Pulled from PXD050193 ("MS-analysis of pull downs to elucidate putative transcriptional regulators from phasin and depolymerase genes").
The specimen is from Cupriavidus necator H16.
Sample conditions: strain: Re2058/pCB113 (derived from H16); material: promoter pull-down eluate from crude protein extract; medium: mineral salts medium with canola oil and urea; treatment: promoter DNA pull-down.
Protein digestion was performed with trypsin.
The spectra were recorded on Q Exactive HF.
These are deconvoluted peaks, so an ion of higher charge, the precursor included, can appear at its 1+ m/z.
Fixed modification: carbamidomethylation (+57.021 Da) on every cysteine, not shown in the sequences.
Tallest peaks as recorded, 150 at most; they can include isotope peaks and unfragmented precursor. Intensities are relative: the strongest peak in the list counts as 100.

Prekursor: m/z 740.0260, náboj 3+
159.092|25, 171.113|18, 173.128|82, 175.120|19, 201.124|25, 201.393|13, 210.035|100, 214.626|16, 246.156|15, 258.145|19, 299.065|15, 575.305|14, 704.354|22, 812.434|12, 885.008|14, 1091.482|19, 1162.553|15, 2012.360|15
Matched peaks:
175.12 → y1 +R
246.16 → y2 +A
575.31 → y5 +SEI
704.35 → y6 +E
1091.48 → y10
1162.55 → y11 +A
201.12 → b2 +SL
258.15 → b3 +G
173.13 → a2
171.11 → LG internal
159.09 → imm W
Suggested sequence: SLGIEADWIAADGSQESEIAR (fairly high, 90%)
Elemental formula: C94H148N26O36; Calculated monoisotopic mass: 2217.0550 Da; Error: +0.5 ppm; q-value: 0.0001; Source protein: SDR family oxidoreductase (H16_A1531, Q0KBF8); Residues: 58-78; Species: Cupriavidus necator; Neutral mass: 2217.056 Da; Order not shown by the fragments: S1-L2, I4-A10, D12-Q15, S17-I19